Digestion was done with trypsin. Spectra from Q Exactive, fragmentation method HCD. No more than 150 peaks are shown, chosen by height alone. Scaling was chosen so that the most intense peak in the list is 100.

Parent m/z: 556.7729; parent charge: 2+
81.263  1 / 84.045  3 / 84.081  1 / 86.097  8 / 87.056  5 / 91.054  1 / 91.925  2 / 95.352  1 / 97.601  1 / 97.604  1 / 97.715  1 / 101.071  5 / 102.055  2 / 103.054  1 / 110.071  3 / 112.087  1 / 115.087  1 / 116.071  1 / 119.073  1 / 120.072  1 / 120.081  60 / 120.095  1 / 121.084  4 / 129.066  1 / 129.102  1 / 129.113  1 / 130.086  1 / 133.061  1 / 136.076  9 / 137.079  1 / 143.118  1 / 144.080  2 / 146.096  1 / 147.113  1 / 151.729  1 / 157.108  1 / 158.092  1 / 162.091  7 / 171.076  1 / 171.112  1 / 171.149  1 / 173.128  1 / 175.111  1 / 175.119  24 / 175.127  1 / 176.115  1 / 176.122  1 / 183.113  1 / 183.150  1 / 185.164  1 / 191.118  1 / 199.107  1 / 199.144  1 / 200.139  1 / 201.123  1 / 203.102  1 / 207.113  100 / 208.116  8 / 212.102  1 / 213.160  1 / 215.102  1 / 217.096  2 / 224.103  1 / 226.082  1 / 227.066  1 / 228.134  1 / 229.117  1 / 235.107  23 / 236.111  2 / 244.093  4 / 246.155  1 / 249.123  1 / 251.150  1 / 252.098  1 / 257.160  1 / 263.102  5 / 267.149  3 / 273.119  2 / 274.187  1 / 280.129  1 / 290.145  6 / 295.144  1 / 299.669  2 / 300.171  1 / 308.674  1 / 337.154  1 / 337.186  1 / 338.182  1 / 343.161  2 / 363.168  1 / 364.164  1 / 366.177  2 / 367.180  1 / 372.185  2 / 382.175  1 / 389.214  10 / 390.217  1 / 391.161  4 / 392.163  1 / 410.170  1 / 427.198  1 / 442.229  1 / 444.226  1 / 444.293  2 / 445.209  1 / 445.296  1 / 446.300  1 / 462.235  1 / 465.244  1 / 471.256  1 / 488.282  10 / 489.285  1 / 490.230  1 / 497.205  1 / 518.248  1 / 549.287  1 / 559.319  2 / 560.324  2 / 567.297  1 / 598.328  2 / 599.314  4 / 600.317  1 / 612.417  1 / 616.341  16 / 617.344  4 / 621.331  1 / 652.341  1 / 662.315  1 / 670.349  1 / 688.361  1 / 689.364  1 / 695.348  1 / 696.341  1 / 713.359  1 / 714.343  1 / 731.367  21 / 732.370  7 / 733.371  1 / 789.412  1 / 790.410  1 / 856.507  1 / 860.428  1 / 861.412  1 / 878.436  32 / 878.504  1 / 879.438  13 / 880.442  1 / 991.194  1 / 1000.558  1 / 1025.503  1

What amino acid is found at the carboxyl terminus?
Arginine, i.e. R.

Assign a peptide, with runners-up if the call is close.
SFFDQVVDR (high, 99%)

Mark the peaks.
a2 = 207.11 | immonium F = 120.08 | y7 = 878.44 | y1 = 175.12 | b2 = 235.11 | y6 = 731.37 | y5 = 616.34 | y7 isotope = 879.44 | y4 = 488.28 | y3 = 389.21 | a2 isotope = 208.12 | y6 isotope = 732.37 | y2 = 290.15 | internal FD = 263.10 | immonium Q = 101.07 | y5 isotope = 617.34 | internal FDQ = 391.16 | y5-17 = 599.31 | internal DQ = 244.09 | immonium F isotope = 121.08 | immonium Q-17 = 84.05 | internal FF-28 = 267.15 | y5-18^2+ = 299.67 | internal DQV = 343.16 | y2-17 = 273.12 | y5-18 = 598.33 | b2 isotope = 236.11 | y3-17 = 372.19 | b2-18 = 217.10 | y4 isotope = 489.29 | immonium R-17 = 112.09 | y1 isotope = 176.12 | y3 isotope = 390.22 | internal QV = 228.13 | internal FDQV = 490.23 | y6-18 = 713.36 | y6-17 = 714.34 | y5-18^2+ isotope = 300.17 | y1-17 = 158.09 | b3-18 = 364.16 | y4-17 = 471.26 | b3 = 382.18 | y5-17 isotope = 600.32 | b4 = 497.21 | internal FF = 295.14 | internal DQVV = 442.23 | y7-18 = 860.43 | immonium R = 129.11 | y7 2nd isotope = 880.44 | y6 2nd isotope = 733.37 | y7-17 = 861.41 | internal VV-28 = 171.15 | y1-18 = 157.11 | internal VV = 199.14 | internal FFD = 410.17 | internal FDQ isotope = 392.16 | internal VD = 215.10 | internal QV-28 = 200.14 | y8 = 1025.50 | y5^2+ = 308.67